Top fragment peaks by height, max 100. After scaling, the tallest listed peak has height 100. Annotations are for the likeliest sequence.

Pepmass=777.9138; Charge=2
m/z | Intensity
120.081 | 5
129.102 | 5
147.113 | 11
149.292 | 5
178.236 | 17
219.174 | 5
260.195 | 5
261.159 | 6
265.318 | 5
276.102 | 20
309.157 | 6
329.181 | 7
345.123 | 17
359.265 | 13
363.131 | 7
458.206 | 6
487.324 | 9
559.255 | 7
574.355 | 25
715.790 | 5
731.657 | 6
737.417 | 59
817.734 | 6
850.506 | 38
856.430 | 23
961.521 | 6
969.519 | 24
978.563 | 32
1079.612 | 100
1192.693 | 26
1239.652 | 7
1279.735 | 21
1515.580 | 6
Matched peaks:
y1 +K	147.113
y3 +LV	359.265
y4 +Q	487.324
y5 +S	574.355
y6 +Y	737.417
y7 +I	850.506
y8 +Q	978.563
y9 +T	1079.612
y10 +L	1192.693
y11 +S	1279.735
b3 +SGM	276.102
b4 +S	363.131
y1-H2O	129.102
b4-H2O	345.123
b5-H2O	458.206
b6-H2O	559.255
internal SQL	329.181
Leading candidate: SGMSLTQIYSQLVK
P(correct): 99%
Lower-ranked matches: none in contention
Monoisotopic mass: 1553.8123 Da | Intensity explained: 75% | Observed mass: 1553.813 Da

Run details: Organisms in this study: Spodoptera frugiperda and Trichoplusia ni. Conditions of this sample: strain: High Five; material: cells; extract: tryptic peptides, high pH reversed-phase prefractionated; method: MaxQuant Andromeda peak list, HCD FTMS. The protein sample was treated with trypsin for digestion. These are deconvoluted peaks, so an ion of higher charge, the precursor included, can appear at its 1+ m/z.